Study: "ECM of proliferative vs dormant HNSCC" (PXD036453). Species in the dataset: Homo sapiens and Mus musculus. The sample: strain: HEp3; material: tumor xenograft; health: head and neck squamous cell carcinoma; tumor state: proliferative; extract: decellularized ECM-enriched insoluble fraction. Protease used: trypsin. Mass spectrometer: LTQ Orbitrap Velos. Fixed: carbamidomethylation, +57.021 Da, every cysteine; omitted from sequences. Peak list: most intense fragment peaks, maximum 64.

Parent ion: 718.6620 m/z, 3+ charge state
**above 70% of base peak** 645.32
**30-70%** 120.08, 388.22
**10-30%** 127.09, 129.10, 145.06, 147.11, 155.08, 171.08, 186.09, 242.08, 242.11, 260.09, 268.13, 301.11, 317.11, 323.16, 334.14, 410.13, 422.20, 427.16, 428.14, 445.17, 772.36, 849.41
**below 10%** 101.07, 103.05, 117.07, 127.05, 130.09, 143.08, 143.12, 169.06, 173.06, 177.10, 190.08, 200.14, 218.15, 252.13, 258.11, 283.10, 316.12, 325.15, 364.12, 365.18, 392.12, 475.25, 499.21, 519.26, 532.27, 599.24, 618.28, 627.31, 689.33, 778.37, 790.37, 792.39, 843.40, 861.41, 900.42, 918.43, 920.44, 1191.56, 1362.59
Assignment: GSDGQPGPP(+15.99)GPP(+15.99)GTAGFP(+15.99)GSP(+15.99)GAK
Estimated probability: 65%
Lower-ranked matches: none in contention
Observed mass: 2152.964 Da
Ion assignments: 101.07: imm Q, 117.07: a2, 120.08: imm F, 127.05: b2-H2O, 127.09: internal-PG-CO, 129.10: y1-H2O, 130.09: y1-NH3, 143.08: internal-P(+15.99)G-CO, 145.06: b2, 147.11: y1, 155.08: internal-PG, 171.08: internal-P(+15.99)G, 173.06: internal-DG, 186.09: internal-GQ, 200.14: y2-H2O, 218.15: y2, 242.08: b3-H2O, 242.11: internal-P(+15.99)GA, 252.13: internal-PGP, 258.11: internal-P(+15.99)GS, 260.09: b3, 268.13: internal-GPP(+15.99), 301.11: internal-DGQ, 317.11: b4, 323.16: y7(2+), 325.15: internal-GPP(+15.99)G, 365.18: internal-PGPP(+15.99), 388.22: y4, 422.20: internal-PGPP(+15.99)G, 427.16: b5-H2O, 428.14: b5-NH3, 445.17: b5, 475.25: y5, 499.21: internal-P(+15.99)GSP(+15.99)GA, 519.26: internal-PGPP(+15.99)GP, 532.27: y6, 599.24: b7, 627.31: y7-H2O, 645.32: y7, 778.37: y17(2+), 792.39: y8, 849.41: y9, 920.44: y10, 1191.56: y13, 1362.59: b16